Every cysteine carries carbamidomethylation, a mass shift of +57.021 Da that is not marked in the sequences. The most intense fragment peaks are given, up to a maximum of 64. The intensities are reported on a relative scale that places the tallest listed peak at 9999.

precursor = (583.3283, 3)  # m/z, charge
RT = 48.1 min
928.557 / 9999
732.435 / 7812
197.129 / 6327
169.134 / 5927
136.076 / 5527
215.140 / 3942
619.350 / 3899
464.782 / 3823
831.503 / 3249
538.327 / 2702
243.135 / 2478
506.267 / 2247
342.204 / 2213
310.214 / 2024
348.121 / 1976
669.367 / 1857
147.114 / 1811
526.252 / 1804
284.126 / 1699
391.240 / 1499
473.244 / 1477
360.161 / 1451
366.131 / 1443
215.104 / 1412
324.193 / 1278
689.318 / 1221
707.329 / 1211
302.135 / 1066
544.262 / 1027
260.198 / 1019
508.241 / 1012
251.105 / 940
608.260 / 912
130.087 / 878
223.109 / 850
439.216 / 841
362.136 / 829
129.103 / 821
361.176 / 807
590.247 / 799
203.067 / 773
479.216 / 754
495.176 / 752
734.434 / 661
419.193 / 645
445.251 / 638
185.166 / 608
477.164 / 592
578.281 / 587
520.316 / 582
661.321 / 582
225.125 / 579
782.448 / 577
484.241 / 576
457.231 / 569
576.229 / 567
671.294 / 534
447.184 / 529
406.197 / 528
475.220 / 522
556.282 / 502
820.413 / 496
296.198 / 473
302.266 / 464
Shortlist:
* EIVDSYLPVILDMIK 0.99
PTMs: none
Chemical formula: C81H134N16O24S
Calculated monoisotopic mass: 1746.9478 Da
Explained intensity: 86%
Backbone bonds with an ion: 13 of 14
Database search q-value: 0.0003
Source protein: Prosaposin (PSAP, F6YQM5)
Protein positions: 108-122
Order not fixed by the main ion series: E1-I2
Identified fragments:
928.557 / 9999 [y(8)]
732.435 / 7812 [y(6)]
197.129 / 6327 [int. PV]
169.134 / 5927 [int. PV-CO]
136.076 / 5527 [immonium Y]
215.140 / 3942 [a(2)]
619.350 / 3899 [y(5)]
464.782 / 3823 [y(8)²⁺]
831.503 / 3249 [y(7)]
538.327 / 2702 [int. PVILD]
243.135 / 2478 [b(2)]
506.267 / 2247 [y(4)]
342.204 / 2213 [b(3)]
310.214 / 2024 [int. LPV]
348.121 / 1976 [int. DSY-H2O]
669.367 / 1857 [int. PVILDM]
147.114 / 1811 [y(1)]
526.252 / 1804 [b(5)-H2O]
284.126 / 1699 [int. VDS-H2O]
391.240 / 1499 [y(3)]
473.244 / 1477 [int. ILDM]
360.161 / 1451 [int. LDM]
366.131 / 1443 [int. DSY]
215.104 / 1412 [int. VD]
324.193 / 1278 [b(3)-H2O]
689.318 / 1221 [b(6)-H2O]
707.329 / 1211 [b(6)]
302.135 / 1066 [int. VDS]
544.262 / 1027 [b(5)]
260.198 / 1019 [y(2)]
508.241 / 1012 [?]
251.105 / 940 [int. SY]
608.260 / 912 [?]
130.087 / 878 [y(1)-NH3]
223.109 / 850 [int. SY-CO]
439.216 / 841 [b(4)-H2O]
362.136 / 829 [?]
129.103 / 821 [y(1)-H2O]
361.176 / 807 [?]
590.247 / 799 [?]
203.067 / 773 [int. DS]
479.216 / 754 [int. DSYL]
495.176 / 752 [?]
734.434 / 661 [?]
419.193 / 645 [?]
445.251 / 638 [?]
185.166 / 608 [?]
477.164 / 592 [?]
578.281 / 587 [?]
520.316 / 582 [?]
661.321 / 582 [?]
225.125 / 579 [b(2)-H2O]
782.448 / 577 [?]
484.241 / 576 [?]
457.231 / 569 [b(4)]
576.229 / 567 [?]
671.294 / 534 [?]
447.184 / 529 [?]
406.197 / 528 [?]
475.220 / 522 [?]
556.282 / 502 [?]
820.413 / 496 [b(7)]
296.198 / 473 [?]
302.266 / 464 [?]

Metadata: The sample comes from Equus caballus. Sample conditions: material: airway mucus from bronchoalveolar lavage fluid; extract: Alcian Blue precipitated mucus pellet, FASP tryptic digest. Proteins were digested with trypsin. Acquisition details: instrument Q Exactive HF, fragmentation HCD.